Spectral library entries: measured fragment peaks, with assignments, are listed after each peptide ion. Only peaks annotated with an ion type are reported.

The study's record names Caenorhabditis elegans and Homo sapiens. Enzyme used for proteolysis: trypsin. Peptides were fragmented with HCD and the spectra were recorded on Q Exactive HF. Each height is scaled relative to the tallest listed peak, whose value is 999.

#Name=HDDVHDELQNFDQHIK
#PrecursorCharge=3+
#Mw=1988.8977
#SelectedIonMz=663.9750
    [147.113, 350] (y1)
    [251.151, 119] (int. HI)
    [253.093, 214] (b2)
    [260.197, 192] (y2)
    [302.628, 297] (b5^2)
    [360.141, 733] (b6^2)
    [368.119, 221] (b3)
    [397.257, 119] (y3)
    [424.662, 999] (b7^2)
    [467.191, 355] (b4)
    [481.205, 241] (b8^2)
    [545.232, 142] (b9^2)
    [604.247, 120] (b5)
    [901.453, 181] (y7)
    [1012.488, 126] (y8-NH3)
END
Estimated confidence: almost certain